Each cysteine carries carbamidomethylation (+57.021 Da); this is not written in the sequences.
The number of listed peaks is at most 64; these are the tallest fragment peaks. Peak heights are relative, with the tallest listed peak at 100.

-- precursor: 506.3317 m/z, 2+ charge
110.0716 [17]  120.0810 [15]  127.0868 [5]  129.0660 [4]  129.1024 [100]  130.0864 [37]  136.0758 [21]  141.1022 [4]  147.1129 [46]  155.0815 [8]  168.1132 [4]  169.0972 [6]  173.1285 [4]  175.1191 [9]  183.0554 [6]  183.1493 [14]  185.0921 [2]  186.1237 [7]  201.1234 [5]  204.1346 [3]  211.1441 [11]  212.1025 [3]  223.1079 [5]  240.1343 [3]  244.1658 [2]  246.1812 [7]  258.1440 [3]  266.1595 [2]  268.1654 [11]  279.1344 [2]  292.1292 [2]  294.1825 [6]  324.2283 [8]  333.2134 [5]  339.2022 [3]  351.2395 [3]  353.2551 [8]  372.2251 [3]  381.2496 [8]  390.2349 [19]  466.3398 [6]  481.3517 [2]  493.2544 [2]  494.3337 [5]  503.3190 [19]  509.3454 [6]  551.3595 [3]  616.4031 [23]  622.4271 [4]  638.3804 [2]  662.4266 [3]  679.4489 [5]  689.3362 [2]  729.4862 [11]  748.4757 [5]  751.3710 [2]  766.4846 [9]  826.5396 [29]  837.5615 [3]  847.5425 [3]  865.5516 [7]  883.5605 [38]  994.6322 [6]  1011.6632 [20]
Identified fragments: 147.1129 y1 +K | 246.1812 y2 +V | 333.2134 y3 +S | 390.2349 y4 +G | 503.3190 y5 +L | 616.4031 y6 +L | 729.4862 y7 +L | 826.5396 y8 +P | 883.5605 y9 +G | 186.1237 b2 +KG | 509.3454 b5 +PLL | 622.4271 b6 +L | 679.4489 b7 +G | 766.4846 b8 +S | 865.5516 b9 +V | 129.1024 y1-H2O | 130.0864 y1-NH3 | 372.2251 y4-H2O | 168.1132 b2-H2O | 169.0972 b2-NH3 | 662.4266 b7-NH3 | 748.4757 b8-H2O | 847.5425 b9-H2O | 481.3517 a5 | 837.5615 a9 | 1011.6632 prec | 127.0868 int(GP-CO) | 155.0815 int(GP) | 183.1493 int(PL-CO) | 211.1441 int(PL) | 240.1343 int(LGS-H2O) | 258.1440 int(LGS) | 268.1654 int(GPL) | 324.2283 int(PLL) | 381.2496 int(GPLL) | 494.3337 int(PLLLG)
Best candidate: KGPLLLGSVK
Certainty: near certain
Formula: C47H86N12O12; Theoretical neutral mass: 1010.6488 Da; Error: +0.0 ppm; Matched intensity: 77%; Bond coverage: 9 of 9; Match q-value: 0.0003; Residues whose order the peaks leave open: none

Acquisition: The study covers Spodoptera frugiperda and Trichoplusia ni. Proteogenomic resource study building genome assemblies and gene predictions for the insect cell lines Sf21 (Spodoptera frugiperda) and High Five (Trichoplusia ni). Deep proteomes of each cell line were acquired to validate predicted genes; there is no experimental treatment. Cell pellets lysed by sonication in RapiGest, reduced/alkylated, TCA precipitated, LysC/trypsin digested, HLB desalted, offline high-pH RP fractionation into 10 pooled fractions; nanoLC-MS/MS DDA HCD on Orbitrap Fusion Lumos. Sample conditions: strain: Sf21; material: cells; extract: tryptic peptides, high pH reversed-phase prefractionated; method: MaxQuant Andromeda peak list, HCD FTMS. Enzyme: trypsin. Charge deconvolution was applied to those fragments whose charge was readable.